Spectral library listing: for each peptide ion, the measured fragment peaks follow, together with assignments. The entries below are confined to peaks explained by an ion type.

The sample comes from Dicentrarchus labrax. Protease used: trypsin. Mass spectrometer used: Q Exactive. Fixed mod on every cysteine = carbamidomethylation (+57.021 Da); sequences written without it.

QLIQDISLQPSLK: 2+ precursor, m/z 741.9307
129.102(12.07) <y1-H2O>
130.086(6.08) <y1-NH3>
147.113(10.86) <y1>
167.081(4.52) <internal-PS-H2O>
183.113(4.03) <internal-IS-H2O>
185.092(4.73) <internal-PS>
201.123(6.05) <internal-IS>
214.155(56.54) <a2>
224.139(20.90) <b2-H2O>
225.123(8.36) <b2-NH3>
242.150(51.42) <b2>
244.093(18.82) <internal-QD>
260.197(9.88) <y2>
280.165(7.68) <internal-PSL-H2O>
298.176(4.07) <internal-PSL>
329.182(6.48) <internal-SLQ>
337.222(7.25) <b3-H2O>
338.207(14.54) <b3-NH3>
347.229(7.29) <y3>
355.234(26.68) <b3>
357.176(32.40) <internal-IQD>
426.269(8.40) <y4-H2O>
442.265(4.99) <internal-ISLQ>
444.281(100.00) <y4>
470.261(5.41) <internal-LIQD>
554.330(6.93) <y5-H2O>
555.313(14.36) <y5-NH3>
572.339(5.31) <y5>
580.310(9.03) <b5-H2O>
581.291(10.94) <b5-NH3>
685.421(10.61) <y6>
732.923(12.84) <precursor-H2O^2+>
772.455(44.58) <y7>
885.538(16.54) <y8>
1000.566(31.45) <y9>
1021.563(6.60) <b9-H2O>
1110.605(4.62) <y10-H2O>
1111.601(13.56) <y10-NH3>
1128.626(16.55) <y10>
1241.710(15.77) <y11>
Certainty: 0.99